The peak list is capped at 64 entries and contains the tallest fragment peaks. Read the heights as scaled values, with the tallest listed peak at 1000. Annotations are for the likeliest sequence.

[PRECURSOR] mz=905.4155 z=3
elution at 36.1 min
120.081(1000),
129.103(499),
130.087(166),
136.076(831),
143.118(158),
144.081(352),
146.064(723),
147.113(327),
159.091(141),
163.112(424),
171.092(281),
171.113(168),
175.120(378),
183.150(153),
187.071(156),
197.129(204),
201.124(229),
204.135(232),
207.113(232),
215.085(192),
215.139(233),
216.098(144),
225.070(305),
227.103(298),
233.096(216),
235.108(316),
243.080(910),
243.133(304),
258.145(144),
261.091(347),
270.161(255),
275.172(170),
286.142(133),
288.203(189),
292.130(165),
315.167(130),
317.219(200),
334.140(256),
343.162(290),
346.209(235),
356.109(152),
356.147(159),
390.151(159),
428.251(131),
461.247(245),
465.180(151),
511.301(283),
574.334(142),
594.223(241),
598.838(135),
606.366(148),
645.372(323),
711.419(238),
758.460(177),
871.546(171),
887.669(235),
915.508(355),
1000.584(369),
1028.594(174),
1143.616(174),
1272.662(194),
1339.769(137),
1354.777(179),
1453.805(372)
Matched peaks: 120.08 Imm-F; 129.10 y1-H2O; 130.09 y1-NH3; 136.08 Imm-Y; 143.12 int(LG-CO); 146.06 a1; 147.11 y1; 171.11 int(LG); 187.07 int(GE); 201.12 int(SL); 204.14 y2; 207.11 int(SF-CO); 215.14 int(EI-CO); 233.10 a2; 235.11 int(SF); 243.08 b2-H2O; 243.13 int(EI); 258.15 int(SLG); 261.09 b2; 286.14 int(DLG); 292.13 int(YQ); 317.22 y3; 334.14 int(FGE); 390.15 b3-H2O; 465.18 b4; 511.30 y5; 594.22 b5; 711.42 y7; 915.51 y9; 1028.59 y10; 1143.62 y11; 1272.66 y12
Best candidate: (ac)-MSFGEIEEDAYQEDLGFSLGHLGK
Est. probability: 0.90
Bond coverage: 12 of 23
Order not shown by the fragments: M1-S2, F3-G4, I6-Q12, G16-F17, S18-L19, G20-H21

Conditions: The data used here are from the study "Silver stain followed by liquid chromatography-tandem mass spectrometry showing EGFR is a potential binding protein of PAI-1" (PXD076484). Organism(s): Homo sapiens. Sample details: strain: Panc-1; material: pancreatic ductal adenocarcinoma cells; treatment: pull-down with bait Flag-PAI-1; extract: anti-Flag immunoprecipitate. Protease used: trypsin. MS2 spectra: HCD, acquired on Q Exactive Plus.